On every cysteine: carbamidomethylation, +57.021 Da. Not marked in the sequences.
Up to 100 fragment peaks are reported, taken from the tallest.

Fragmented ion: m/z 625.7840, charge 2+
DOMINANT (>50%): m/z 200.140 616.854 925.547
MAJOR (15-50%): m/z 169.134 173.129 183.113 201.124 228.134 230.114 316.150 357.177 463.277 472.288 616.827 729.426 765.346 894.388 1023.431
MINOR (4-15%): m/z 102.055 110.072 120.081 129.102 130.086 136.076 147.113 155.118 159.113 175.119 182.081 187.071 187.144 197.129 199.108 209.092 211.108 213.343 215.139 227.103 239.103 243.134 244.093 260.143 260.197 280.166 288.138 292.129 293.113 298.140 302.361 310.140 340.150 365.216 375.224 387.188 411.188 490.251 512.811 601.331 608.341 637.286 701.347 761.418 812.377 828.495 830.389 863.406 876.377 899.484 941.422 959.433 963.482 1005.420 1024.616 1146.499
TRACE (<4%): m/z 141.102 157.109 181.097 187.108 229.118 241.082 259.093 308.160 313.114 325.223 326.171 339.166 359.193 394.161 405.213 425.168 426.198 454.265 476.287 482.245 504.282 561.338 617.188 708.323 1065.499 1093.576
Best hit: NLEEGAM[+15.9949]N[+0.9840]DLK
P(correct): 0.99
Mods: oxidation on M7 and deamidation on N8 | Error: +3.0 ppm | Bonds covered: 9 of 10 | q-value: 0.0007 | Residues the ladder does not order: N1-L2
Fragment assignments:
147.113  y1
260.197  y2
375.224  y3
490.251  y4
637.286  y5
708.323  y6
765.346  y7
894.388  y8
1023.431  y9
228.134  b2
357.177  b3
129.102  y1-H2O
130.086  y1-NH3
310.140  y5-H2O^2
701.347  y7-CH4SO
830.389  y8-CH4SO
876.377  y8-H2O
959.433  y9-CH4SO
1005.420  y9-H2O
211.108  b2-NH3
339.166  b3-H2O
340.150  b3-NH3
200.140  a2
102.055  E immonium

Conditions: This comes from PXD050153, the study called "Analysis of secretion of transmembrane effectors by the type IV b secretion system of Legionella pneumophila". Taxonomy: Legionella pneumophila. enzyme=trypsin. Which instrument and fragmentation? Q Exactive and HCD.